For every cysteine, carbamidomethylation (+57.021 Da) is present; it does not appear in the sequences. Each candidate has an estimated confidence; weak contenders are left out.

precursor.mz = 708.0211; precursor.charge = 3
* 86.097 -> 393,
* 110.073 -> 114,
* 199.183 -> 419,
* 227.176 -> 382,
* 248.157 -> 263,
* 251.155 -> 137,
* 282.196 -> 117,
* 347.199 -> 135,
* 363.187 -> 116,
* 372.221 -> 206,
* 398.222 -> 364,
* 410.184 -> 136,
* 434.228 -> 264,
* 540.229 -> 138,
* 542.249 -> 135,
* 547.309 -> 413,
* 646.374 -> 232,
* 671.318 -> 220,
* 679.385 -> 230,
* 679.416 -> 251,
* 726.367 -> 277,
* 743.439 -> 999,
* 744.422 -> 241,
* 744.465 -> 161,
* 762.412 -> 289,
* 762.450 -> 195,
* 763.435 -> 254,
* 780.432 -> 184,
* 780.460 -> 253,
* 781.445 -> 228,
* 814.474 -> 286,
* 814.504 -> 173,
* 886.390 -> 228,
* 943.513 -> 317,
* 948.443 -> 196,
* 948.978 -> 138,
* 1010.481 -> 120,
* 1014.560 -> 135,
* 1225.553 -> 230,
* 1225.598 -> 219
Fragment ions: a(2) at 199.18 | imm(L/I) at 86.10 | b(2) at 227.18 | y(6) at 726.37 | y(2) at 248.16 | y(7) at 886.39 | y(10) at 1225.60 | y(15) 2+ at 948.44 | y(3) at 363.19 | imm(H) at 110.07
Best candidate: LLIQYHEPELCSYLDTK
Confidence: fairly high
PTMs: only the fixed ones
Elemental formula: C96H148N22O30S
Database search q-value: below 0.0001
Source protein: TBC1 domain family member 23 (TBC1D23, Q9NUY8)
Location: 173-189
Organism: Homo sapiens
Precursor neutral mass: 2121.041 Da
Residues the ladder does not order: I3-E7, P8-L10, S12-L14, T16-K17

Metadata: This one is from Homo sapiens. Deep one-shot shotgun proteome profiling of an adult human dermal fibroblast cell line using a two-meter monolithic silica C18 capillary column without prefractionation. Triplicate measurements were merged to build a customised protein database for a project on iPS cells. Tryptic digest of 4 µg cell lysate injected directly on a 2 m, 100 µm i.d. monolithic silica C18 capillary column; 8 h gradient at 500 nL/min; TripleTOF 5600; UniProt search, 1% FDR. The protein sample was treated with trypsin for digestion. MS/MS acquired on TripleTOF 5600.